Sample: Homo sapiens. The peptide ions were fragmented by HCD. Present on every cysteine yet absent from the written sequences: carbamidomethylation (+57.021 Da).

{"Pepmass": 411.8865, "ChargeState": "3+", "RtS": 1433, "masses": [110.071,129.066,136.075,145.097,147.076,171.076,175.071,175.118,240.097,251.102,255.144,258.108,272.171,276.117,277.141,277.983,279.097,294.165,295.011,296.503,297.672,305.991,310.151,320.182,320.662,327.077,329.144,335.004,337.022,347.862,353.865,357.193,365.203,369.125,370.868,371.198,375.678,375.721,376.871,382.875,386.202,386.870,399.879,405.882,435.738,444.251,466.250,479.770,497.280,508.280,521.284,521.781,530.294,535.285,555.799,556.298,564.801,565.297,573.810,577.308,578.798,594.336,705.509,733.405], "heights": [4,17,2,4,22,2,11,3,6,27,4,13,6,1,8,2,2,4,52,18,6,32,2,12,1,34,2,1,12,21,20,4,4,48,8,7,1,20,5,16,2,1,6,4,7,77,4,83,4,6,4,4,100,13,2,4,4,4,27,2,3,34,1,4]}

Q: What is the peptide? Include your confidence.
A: SSTAHRPPQPR (0.99)

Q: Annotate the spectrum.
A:
- 530.29: y9++
- 479.77: y8++
- 444.25: y7++
- 594.34: y5+
- 573.81: y10++
- 147.08: a2+
- 353.87: y9+++
- 375.72: y6++
- 382.88: y10+++
- 258.11: b3-H2O+
- 320.18: y8+++
- 175.07: b2+
- 435.74: y7-NH3++
- 297.67: y5++
- 272.17: y2+
- 521.78: y9-NH3++
- 110.07: imm H
- 294.17: internal-HR
- 405.88: p-H2O+++
- 565.30: y10-NH3++
- 255.14: y2-NH3+
- 564.80: y10-H2O++
- 521.28: y9-H2O++
- 497.28: y4+
- 365.20: internal-AHR
- 733.41: y6-NH3+
- 466.25: internal-TAHR
- 175.12: y1+
- 577.31: y5-NH3+
- 329.14: b4-H2O+
- 310.15: internal-TAH
- 320.66: b6++
- 276.12: b3+